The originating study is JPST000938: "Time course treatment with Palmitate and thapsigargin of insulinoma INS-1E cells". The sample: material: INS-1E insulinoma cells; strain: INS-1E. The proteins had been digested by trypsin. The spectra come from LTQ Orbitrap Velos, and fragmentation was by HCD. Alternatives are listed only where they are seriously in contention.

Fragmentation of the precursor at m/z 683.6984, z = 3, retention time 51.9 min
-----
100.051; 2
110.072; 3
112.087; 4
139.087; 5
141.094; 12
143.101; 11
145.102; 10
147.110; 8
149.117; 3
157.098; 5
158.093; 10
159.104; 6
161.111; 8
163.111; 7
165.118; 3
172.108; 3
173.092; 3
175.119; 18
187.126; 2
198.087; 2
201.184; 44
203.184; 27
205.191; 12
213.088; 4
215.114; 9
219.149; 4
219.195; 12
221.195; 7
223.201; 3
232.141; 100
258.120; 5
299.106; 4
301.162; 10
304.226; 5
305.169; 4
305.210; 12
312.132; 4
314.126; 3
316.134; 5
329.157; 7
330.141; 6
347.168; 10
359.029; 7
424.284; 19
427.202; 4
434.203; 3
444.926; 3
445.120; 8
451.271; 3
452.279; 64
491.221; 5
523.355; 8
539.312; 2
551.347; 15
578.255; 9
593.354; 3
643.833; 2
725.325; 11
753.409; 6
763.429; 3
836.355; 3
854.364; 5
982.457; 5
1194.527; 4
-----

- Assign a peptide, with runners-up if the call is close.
  [+304.2054]-FVPDK[+304.2054]EFSGSDGR
Estimated probability: 99%

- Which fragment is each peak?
  112.087 R-NH3 immonium | 158.093 y1-NH3 | 175.119 y1 | 213.088 PD internal | 215.114 y2-NH3 | 232.141 y2 | 305.210 tag ion | 329.157 y3-H2O | 330.141 y3-NH3 | 347.168 y3 | 424.284 a1 | 434.203 y4 | 452.279 b1 | 491.221 y5 | 523.355 a2 | 551.347 b2 | 578.255 y6 | 643.833 y9²⁺ | 725.325 y7 | 763.429 b4 | 836.355 y8-H2O | 854.364 y8

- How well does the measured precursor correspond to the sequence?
  -2.7 ppm, based on a calculated m/z of 683.7002.

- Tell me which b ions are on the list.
  b1, b2 and b4.

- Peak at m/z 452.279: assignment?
  The signal at m/z 452.279 corresponds to b1, namely the first residue (F), charge 1+.

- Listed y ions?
  y1, y2, y3, y4, y5, y6, y7, y8 and y9.